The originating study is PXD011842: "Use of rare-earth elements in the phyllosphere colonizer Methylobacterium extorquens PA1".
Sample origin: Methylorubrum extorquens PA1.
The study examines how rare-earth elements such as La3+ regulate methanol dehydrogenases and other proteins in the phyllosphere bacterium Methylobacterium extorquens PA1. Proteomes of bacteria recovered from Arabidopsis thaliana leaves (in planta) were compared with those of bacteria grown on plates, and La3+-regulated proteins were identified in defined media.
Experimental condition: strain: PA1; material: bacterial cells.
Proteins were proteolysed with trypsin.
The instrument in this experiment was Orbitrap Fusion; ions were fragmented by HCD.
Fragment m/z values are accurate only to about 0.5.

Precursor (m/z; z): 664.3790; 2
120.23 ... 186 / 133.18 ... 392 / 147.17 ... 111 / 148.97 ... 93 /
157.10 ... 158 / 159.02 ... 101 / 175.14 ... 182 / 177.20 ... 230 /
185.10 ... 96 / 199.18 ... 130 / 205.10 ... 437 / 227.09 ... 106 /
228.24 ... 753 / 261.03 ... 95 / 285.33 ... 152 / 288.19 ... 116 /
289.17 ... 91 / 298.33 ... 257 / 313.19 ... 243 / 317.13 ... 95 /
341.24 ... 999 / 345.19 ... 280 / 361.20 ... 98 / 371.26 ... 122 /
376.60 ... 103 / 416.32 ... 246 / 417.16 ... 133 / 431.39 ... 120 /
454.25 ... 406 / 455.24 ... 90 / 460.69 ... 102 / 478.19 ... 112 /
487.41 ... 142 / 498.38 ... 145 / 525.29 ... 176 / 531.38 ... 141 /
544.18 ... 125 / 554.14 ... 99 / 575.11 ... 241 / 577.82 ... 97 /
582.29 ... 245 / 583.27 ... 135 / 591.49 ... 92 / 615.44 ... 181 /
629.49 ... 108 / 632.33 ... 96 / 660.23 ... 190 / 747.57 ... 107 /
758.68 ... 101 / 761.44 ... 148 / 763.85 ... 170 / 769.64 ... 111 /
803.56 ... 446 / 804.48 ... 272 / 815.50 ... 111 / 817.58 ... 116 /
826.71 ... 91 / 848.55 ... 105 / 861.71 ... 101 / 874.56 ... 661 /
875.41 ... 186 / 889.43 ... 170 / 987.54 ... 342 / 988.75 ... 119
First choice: (+43.01)-LALIAGMQAAGLR (0.90)
Modified residues: carbamylation on the N-terminus | Molecular formula: C57H102N18O16S | Error: -0.6 ppm | Explained intensity: 49% | Cleavages seen: 12 of 12 | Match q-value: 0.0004 | Residues whose order the peaks leave open: none
Fragment assignments:
175.14  y1
288.19  y2
345.19  y3
416.32  y4
487.41  y5
615.44  y6
803.56  y8
874.56  y9
987.54  y10
157.10  b1
228.24  b2
341.24  b3
454.25  b4
525.29  b5
582.29  b6
313.19  a3
455.24  b4 M+1
804.48  y8 M+1
875.41  y9 M+1